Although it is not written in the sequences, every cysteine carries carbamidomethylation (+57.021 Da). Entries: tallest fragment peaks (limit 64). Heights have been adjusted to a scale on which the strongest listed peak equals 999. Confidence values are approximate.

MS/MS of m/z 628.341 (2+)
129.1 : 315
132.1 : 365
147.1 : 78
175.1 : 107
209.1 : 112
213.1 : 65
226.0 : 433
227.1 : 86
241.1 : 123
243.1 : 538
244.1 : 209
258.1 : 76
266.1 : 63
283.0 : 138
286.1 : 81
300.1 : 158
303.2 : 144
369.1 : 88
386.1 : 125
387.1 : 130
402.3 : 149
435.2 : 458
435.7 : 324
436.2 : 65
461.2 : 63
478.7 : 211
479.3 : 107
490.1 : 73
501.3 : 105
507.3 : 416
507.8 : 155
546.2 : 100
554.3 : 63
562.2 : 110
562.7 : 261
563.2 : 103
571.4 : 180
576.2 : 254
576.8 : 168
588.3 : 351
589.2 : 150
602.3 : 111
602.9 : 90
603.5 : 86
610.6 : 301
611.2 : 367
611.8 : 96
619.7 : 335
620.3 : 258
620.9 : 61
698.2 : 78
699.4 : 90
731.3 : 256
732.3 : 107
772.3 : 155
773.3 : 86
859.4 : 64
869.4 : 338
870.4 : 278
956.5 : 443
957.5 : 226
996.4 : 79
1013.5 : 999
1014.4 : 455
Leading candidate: NQGPQE[+14.0157]SVVRK (90%)
Elemental formula: C52H90N18O18
Intensity explained: 51%
Bonds covered: 10 of 10
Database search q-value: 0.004
Protein match: Periplakin (PPL, O60437)
Location: 925-935
Observed mass: 1254.667 Da
Fragment assignments:
y1 147.1
y2 303.2
y3 402.3
y4 501.3
y5 588.3
y6 731.3
y7 859.4
y8 956.5
y8 2+ 478.7
y9 1013.5
y9 2+ 507.3
y10 2+ 571.4
b2 243.1
b3 300.1
y1-H2O 129.1
y2-NH3 286.1
y9-NH3 996.4
b2-NH3 226.0
b3-NH3 283.0
a4 369.1
prec-H2O 2+ 619.7
y5 13C 589.2
y6 13C 732.3
y8 13C 957.5
y9 13C 1014.4

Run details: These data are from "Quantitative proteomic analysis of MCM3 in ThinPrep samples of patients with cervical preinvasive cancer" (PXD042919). organism=Homo sapiens. The sample: material: cervical cytology cells (ThinPrep liquid-based sample); method: Orbitrap Fusion Lumos, DDA. Proteins were subjected to digestion with trypsin. MS2 resolution: low (0.5 m/z tolerance).